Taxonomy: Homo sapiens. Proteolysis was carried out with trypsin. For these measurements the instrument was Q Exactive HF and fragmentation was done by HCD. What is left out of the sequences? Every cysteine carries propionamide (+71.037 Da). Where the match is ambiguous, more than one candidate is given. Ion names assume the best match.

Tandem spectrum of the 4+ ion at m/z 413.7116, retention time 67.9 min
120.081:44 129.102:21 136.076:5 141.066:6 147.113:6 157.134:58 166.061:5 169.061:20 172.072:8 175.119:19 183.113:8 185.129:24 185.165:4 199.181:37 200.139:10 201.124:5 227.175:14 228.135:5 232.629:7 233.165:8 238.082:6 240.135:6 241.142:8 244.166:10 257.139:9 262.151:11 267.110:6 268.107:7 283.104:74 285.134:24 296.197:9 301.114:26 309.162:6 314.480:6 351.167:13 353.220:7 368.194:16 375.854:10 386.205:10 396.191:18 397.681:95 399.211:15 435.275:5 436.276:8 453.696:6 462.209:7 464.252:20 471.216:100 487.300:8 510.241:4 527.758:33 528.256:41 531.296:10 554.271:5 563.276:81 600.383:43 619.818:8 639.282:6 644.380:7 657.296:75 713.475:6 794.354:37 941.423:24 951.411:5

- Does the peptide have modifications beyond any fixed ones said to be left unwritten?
  Negative.

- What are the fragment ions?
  [(175.119, "y1 +R"), (262.151, "y2 +S"), (399.211, "y3 +H"), (528.256, "y4 +E"), (657.296, "y5 +E"), (794.354, "y6 +H"), (397.681, "y6++"), (941.423, "y7 +F"), (471.216, "y7++"), (314.480, "y7+++"), (527.758, "y8++ +I"), (563.276, "y9++ +A"), (375.854, "y9+++"), (619.818, "y10++ +I"), (301.114, "b3 +EGN"), (510.241, "y4-H2O"), (639.282, "y5-H2O"), (462.209, "y7-H2O++"), (169.061, "b2-H2O"), (283.104, "b3-H2O"), (396.191, "b4-H2O"), (157.134, "int. IA-CO"), (172.072, "int. GN"), (185.129, "int. IA"), (199.181, "int. LI-CO"), (200.139, "int. NL-CO"), (227.175, "int. LI"), (228.135, "int. NL"), (257.139, "int. FH-CO"), (267.110, "int. HE"), (285.134, "int. FH"), (120.081, "imm. F")]

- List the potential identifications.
  EGNLIAIFHEEHSR (prob. 0.99)

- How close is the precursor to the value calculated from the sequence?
  The expected m/z is 413.7101, making the error +3.6 ppm.

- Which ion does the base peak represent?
  Ion: y7++. m/z: 471.216. Corresponds to the last 7 residues (FHEEHSR), charge 2+.

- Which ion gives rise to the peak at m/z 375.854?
  m/z: 375.854 | Ion: y9+++ | Description: the last 9 residues (AIFHEEHSR), charge 3+